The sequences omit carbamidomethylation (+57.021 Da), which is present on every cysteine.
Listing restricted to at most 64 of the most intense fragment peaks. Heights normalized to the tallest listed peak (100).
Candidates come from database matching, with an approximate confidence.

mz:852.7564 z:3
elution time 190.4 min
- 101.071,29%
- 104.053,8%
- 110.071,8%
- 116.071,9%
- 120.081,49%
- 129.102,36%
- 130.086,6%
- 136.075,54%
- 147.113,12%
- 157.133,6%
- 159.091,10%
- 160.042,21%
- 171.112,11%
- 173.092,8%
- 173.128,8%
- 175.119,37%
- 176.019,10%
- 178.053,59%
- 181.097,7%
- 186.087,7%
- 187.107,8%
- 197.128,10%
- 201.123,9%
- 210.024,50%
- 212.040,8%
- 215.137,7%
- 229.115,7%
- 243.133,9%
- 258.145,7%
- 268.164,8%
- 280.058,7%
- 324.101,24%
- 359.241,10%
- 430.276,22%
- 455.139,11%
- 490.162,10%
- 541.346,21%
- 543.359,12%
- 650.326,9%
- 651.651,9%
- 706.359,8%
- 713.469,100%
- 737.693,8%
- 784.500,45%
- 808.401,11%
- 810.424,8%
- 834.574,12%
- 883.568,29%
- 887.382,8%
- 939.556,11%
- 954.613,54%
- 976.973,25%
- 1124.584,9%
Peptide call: YCMFNDDIQGTASVAVAGILAALR - 0.90
Formula: C111H178N30O35S2 | Calculated monoisotopic mass: 2555.2512 Da | Precursor mass error: -1.5 ppm | Share of listed intensity explained: 55% | Cleavages seen: 10 of 23 | Stretches of unproven order: Y1-C2, F4-V14, G18-I19, A22-L23
Annotated peaks: [(175.119, "y1+"), (359.241, "y3+"), (430.276, "y4+"), (543.359, "y5+"), (713.469, "y7+"), (784.500, "y8+"), (883.568, "y9+"), (954.613, "y10+"), (324.101, "b2+"), (455.139, "b3+"), (171.112, "int VA"), (173.092, "int TA"), (186.087, "int QG"), (187.107, "int SV"), (201.123, "int DI-CO"), (229.115, "int DI"), (258.145, "int ASV"), (101.071, "imm. Q"), (104.053, "imm. M"), (120.081, "imm. F"), (136.075, "imm. Y")]

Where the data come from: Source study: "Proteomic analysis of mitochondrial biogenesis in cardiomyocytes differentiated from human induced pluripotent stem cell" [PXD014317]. Species in the dataset: Homo sapiens and Mus musculus. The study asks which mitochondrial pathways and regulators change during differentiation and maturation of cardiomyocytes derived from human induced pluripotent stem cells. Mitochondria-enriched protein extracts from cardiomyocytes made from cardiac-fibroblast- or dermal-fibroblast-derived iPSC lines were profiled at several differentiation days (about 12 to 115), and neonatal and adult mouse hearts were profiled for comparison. The protease here was trypsin. The instrument used was Q Exactive.